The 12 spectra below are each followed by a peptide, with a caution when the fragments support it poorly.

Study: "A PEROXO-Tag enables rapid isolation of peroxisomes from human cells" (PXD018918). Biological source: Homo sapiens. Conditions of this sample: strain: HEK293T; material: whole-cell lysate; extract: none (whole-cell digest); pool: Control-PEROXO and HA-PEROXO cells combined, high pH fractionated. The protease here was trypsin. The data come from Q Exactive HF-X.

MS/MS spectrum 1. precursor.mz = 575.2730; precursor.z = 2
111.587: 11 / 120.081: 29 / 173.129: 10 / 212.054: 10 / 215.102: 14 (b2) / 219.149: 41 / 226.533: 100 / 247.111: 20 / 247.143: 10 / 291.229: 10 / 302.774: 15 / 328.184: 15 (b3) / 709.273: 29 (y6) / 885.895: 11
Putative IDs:
  VDLLGAQEC[+45.9877]R - probable
Modified residues: methylthio (MMTS) blocking on C9 | Elemental formula: C46H80N14O16S2 | Bonds covered: 3 of 9 | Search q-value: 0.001

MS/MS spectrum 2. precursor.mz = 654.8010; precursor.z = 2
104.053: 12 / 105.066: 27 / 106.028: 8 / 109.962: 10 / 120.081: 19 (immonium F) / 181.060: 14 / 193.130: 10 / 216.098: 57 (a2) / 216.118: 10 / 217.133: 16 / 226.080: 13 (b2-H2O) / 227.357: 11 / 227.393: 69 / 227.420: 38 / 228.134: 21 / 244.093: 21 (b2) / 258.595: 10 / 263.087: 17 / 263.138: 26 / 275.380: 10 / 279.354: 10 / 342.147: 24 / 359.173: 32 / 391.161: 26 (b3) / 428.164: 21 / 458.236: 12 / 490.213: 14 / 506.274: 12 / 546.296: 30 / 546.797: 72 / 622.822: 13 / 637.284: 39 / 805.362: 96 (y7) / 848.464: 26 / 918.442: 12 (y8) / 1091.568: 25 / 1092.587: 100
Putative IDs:
  ENFIPC[+45.9877]SEPVK - probable
Modified residues: methylthio (MMTS) blocking on C6 | Elemental formula: C57H89N13O18S2 | Bonds covered: 3 of 10 | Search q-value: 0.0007

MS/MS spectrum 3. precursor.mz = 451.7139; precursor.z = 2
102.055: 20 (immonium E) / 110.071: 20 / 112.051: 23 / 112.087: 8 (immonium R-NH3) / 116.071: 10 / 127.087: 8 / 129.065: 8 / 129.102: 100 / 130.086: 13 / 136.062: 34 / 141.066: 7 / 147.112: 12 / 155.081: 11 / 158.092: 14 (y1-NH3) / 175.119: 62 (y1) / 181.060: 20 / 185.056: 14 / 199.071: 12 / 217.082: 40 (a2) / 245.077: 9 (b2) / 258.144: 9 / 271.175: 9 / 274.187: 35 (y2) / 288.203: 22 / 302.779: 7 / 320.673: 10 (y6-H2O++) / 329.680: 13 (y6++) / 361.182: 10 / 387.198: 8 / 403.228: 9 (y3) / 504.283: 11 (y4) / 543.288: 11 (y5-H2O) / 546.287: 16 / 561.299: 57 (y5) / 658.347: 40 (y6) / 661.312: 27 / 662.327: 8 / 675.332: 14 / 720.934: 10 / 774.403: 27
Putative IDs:
  DEPGTEVR - confident
Modified residues: none | Elemental formula: C36H59N11O16 | Bonds covered: 6 of 7 | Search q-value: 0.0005

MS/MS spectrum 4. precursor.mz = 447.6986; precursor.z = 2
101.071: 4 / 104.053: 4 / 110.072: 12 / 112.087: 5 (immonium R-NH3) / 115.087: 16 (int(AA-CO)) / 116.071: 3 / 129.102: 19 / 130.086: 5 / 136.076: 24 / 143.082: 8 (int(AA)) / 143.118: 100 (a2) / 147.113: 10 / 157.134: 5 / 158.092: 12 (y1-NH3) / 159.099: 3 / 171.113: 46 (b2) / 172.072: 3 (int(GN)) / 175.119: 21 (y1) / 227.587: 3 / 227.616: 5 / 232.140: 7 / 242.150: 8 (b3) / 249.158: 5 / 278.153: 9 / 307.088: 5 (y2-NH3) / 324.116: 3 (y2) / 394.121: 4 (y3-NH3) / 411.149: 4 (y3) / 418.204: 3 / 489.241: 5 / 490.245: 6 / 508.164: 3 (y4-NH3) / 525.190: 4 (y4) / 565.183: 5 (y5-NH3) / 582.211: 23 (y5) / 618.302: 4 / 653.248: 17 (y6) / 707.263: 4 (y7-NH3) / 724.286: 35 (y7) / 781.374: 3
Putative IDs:
  AVAAGNSC[+45.9877]R - confident
Modified residues: methylthio (MMTS) blocking on C8 | Elemental formula: C33H59N13O12S2 | Bonds covered: 7 of 8 | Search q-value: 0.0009

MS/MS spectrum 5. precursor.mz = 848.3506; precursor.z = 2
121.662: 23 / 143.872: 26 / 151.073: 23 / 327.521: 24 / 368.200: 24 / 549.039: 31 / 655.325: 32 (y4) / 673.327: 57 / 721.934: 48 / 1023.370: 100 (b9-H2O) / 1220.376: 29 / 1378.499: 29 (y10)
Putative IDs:
  VFAEC[+45.9877]NDESFWFR - possible

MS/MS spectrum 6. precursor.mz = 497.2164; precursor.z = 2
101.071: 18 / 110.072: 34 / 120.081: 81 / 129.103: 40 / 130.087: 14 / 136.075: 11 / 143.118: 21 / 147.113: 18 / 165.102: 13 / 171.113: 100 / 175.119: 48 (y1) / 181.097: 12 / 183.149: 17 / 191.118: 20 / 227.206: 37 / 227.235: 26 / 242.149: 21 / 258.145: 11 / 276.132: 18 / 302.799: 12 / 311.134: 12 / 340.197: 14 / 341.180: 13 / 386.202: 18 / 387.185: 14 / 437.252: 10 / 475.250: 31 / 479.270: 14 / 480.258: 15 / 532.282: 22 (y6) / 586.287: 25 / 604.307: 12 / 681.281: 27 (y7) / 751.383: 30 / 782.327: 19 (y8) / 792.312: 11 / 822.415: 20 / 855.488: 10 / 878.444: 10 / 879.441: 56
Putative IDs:
  GGPTC[+45.9877]SGVGGR - probable
Modified residues: methylthio (MMTS) blocking on C5 | Elemental formula: C37H64N14O14S2 | Bonds covered: 4 of 10 | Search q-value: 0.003

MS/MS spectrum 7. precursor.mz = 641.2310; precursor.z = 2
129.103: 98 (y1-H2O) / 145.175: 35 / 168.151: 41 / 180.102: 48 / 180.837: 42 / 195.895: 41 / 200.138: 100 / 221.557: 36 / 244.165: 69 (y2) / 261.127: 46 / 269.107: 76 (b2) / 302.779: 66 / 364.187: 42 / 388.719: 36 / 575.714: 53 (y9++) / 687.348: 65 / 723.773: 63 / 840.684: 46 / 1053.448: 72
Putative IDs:
  MHC[+45.9877]C[+45.9877]DEVQPK - probable
Modified residues: methylthio (MMTS) blocking on C3 and methylthio (MMTS) blocking on C4 | Elemental formula: C49H80N14O16S5 | Bonds covered: 3 of 9 | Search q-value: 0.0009

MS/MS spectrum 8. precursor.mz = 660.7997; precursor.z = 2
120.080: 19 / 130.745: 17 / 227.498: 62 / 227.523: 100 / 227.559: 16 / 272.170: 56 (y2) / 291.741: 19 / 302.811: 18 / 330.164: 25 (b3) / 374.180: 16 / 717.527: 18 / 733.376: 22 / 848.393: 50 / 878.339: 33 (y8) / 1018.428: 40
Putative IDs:
  ISELSGC[+45.9877]TPDPR - probable
Modified residues: methylthio (MMTS) blocking on C7 | Elemental formula: C53H89N15O20S2 | Bonds covered: 3 of 11 | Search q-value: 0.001

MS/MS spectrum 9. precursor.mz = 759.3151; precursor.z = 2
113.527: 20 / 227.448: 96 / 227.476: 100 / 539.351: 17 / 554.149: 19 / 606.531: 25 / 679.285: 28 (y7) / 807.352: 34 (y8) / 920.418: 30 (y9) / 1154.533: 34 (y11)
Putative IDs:
  C[+45.9877]DVSFLQSEDGSGK - probable
Modified residues: methylthio (MMTS) blocking on C1 | Elemental formula: C61H96N16O25S2 | Bonds covered: 4 of 13 | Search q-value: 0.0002

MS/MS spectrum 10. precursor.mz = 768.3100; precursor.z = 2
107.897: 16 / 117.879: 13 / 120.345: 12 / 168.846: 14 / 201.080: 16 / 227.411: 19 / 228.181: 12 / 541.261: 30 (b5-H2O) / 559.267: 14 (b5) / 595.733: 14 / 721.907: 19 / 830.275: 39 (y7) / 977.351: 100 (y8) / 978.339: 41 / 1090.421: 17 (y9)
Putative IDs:
  ETTNIFSNC[+45.9877]GC[+45.9877]VR - probable
Modified residues: methylthio (MMTS) blocking on C9 and methylthio (MMTS) blocking on C11 | Elemental formula: C60H98N18O21S4 | Bonds covered: 3 of 12 | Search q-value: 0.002

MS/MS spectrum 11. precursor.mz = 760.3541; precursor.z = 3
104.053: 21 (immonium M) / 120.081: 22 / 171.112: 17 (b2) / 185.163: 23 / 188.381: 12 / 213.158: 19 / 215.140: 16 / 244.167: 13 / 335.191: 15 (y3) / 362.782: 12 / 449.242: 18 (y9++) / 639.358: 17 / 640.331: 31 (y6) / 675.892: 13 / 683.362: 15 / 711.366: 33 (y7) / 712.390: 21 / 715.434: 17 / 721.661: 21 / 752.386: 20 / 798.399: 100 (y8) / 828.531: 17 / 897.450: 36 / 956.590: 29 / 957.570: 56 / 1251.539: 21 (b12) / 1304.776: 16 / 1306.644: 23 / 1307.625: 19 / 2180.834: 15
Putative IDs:
  VASMPLISSTC[+45.9877]DMVSAAYASTK - probable
Modified residues: methylthio (MMTS) blocking on C11 | Elemental formula: C95H159N23O33S4 | Bonds covered: 7 of 21 | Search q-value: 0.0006

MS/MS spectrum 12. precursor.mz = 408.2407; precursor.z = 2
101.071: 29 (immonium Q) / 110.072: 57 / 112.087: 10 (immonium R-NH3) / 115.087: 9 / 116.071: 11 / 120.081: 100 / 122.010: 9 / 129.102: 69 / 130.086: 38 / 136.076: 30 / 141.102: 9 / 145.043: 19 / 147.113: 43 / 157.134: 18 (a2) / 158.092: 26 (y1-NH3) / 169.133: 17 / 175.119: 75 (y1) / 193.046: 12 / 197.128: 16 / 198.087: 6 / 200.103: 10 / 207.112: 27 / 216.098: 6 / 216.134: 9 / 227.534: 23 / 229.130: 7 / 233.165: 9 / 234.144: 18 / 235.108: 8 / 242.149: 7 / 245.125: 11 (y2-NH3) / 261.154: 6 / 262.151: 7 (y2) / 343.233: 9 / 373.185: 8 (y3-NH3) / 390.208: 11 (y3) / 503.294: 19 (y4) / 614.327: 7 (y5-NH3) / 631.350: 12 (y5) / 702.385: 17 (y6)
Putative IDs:
  LAQLQSR - confident
Modified residues: none | Elemental formula: C34H62N12O11 | Bonds covered: 6 of 6 | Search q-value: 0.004